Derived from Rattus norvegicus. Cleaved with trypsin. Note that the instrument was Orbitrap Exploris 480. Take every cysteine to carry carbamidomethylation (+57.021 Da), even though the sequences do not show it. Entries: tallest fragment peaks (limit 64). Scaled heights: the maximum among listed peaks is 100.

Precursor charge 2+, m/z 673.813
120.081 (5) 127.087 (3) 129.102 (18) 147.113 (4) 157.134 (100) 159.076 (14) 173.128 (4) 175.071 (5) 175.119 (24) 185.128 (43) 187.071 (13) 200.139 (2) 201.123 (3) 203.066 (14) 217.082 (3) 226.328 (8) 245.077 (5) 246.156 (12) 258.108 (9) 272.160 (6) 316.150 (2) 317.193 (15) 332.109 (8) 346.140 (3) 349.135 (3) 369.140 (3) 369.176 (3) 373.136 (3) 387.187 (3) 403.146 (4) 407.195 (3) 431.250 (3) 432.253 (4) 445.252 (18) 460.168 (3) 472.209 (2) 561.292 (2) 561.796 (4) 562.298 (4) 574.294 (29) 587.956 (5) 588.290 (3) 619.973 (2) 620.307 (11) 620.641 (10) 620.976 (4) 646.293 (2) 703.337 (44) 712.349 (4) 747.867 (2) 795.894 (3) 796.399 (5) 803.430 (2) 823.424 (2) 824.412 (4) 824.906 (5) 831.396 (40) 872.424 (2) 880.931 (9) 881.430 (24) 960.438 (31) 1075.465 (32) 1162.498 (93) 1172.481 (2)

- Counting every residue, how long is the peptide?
  12 amino acid residues.

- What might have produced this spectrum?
  1) ALSDEQEEQAAR (secure)

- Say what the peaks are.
  157.134  a2+
173.128  LS-CO internal
175.071  SD-CO internal
175.119  y1+
185.128  b2+
201.123  LS internal
203.066  SD internal
217.082  DE-CO internal
245.077  DE internal
246.156  y2+
258.108  EQ internal
272.160  b3+
316.150  LSD internal
317.193  y3+
332.109  SDE internal
369.176  b4-H2O+
373.136  DEQ internal
387.187  b4+
407.195  y7-H2O++
445.252  y4+
460.168  SDEQ internal
472.209  y8-NH3++
574.294  y5+
703.337  y6+
831.396  y7+
960.438  y8+
1075.465  y9+
1162.498  y10+

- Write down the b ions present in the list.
  b2, b3 and b4.